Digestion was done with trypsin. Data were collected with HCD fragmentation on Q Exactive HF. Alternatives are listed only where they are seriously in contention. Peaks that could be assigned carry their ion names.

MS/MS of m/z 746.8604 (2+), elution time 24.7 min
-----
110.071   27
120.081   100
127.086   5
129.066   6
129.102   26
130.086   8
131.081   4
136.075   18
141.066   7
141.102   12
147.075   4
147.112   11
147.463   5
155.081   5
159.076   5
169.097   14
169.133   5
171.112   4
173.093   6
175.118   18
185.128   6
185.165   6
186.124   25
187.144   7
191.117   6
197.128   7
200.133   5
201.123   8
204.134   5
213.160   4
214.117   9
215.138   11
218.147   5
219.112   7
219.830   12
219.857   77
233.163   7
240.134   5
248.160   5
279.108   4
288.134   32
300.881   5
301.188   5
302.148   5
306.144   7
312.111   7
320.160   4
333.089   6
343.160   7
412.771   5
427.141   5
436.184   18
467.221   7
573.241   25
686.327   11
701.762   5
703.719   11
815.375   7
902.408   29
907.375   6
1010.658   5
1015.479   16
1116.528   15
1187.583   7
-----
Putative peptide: unassigned